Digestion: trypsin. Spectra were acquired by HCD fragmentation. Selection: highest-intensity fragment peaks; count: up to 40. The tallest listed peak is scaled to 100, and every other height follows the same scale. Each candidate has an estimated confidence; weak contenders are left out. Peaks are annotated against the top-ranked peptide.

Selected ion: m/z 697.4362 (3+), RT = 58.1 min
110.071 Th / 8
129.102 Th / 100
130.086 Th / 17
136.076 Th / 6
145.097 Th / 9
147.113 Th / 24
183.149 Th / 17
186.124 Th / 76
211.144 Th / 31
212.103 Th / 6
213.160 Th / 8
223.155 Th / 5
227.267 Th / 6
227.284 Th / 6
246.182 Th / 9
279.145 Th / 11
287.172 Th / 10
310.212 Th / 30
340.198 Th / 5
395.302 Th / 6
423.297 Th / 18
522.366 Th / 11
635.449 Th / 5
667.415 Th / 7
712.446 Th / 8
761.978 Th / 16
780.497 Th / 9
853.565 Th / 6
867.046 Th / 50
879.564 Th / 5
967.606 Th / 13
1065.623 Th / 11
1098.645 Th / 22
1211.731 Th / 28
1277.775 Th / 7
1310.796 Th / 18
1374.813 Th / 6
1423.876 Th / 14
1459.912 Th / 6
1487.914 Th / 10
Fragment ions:
y1 147.11
y2 246.18
y8 853.57
y9 967.61
y10 1098.65
y11 1211.73
y12 1310.80
y13 1423.88
y13^2+ 712.45
y14^2+ 761.98
y16^2+ 867.05
b7 667.42
b8 780.50
b9 879.56
y1-H2O 129.10
y1-NH3 130.09
b3-H2O 212.10
b4-H2O 340.20
a2 145.10
internal-PL-CO 183.15
internal-GK 186.12
internal-PL 211.14
internal-LV 213.16
internal-TGK 287.17
internal-PLV 310.21
internal-PLVL 423.30
internal-PLVLV 522.37
internal-PLVLVL 635.45
Sequence: ATGKPLVLVLMNGRPLALVK, near certain
Modified residues: none
Formula: C96H172N26O23S
Theoretical neutral mass: 2089.2809 Da
Precursor mass error: +2.8 ppm
Matched intensity: 87%
Bonds covered: 10 of 19
Order not shown by the fragments: A1-K4, P5-L6, G13-L18